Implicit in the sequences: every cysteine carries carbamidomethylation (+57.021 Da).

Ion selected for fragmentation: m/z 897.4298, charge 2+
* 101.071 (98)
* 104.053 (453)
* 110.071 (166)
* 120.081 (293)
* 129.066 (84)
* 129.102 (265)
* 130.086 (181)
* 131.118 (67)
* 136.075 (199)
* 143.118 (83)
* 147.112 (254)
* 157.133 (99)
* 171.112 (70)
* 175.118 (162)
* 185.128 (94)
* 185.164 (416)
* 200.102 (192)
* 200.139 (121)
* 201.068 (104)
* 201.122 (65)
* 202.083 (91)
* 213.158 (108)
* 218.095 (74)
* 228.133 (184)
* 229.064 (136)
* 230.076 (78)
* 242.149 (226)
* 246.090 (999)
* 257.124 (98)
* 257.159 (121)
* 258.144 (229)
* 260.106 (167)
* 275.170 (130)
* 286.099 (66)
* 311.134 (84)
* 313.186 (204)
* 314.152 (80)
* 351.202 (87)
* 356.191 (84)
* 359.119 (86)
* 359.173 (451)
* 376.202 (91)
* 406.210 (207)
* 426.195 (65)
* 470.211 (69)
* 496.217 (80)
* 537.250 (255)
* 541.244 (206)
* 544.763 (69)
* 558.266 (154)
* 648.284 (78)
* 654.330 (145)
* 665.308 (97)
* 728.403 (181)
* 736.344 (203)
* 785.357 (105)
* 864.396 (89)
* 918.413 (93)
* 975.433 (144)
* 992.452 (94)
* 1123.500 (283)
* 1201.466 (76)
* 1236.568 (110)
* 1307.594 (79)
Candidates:
  MNLQALMQQAQMMQK (0.99)
Mods: none; Formula: C73H128N22O22S4; Theoretical neutral mass: 1792.8456 Da; Error: -0.3 ppm; Cleavages seen: 12 of 14; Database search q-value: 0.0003; Precursor neutral mass: 1792.845 Da; Order not fixed by the main ion series: M1-N2, Q4-A5
Peak labels:
101.071: immonium Q
104.053: immonium M
129.102: y1-H2O
130.086: y1-NH3
147.112: y1
157.133: int(AL-CO)
185.128: int(AL)
200.102: int(QA)
200.139: int(NL-CO)
218.095: a2
228.133: int(NL)
229.064: b2-NH3
242.149: int(LQ)
246.090: b2
257.124: int(QQ)
257.159: y2-H2O
258.144: y2-NH3
260.106: int(MQ)
275.170: y2
313.186: int(LQA)
356.191: int(NLQ)
359.173: b3
406.210: y3
537.250: y4
541.244: b5-NH3
558.266: b5
648.284: y5-NH3
654.330: b6-NH3
665.308: y5
736.344: y6
785.357: b7-NH3
864.396: y7
975.433: y8-NH3
992.452: y8
1123.500: y9

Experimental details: enzyme=trypsin. The mass spectrometer was Q Exactive. Charge deconvolution was applied to those fragments whose charge was readable.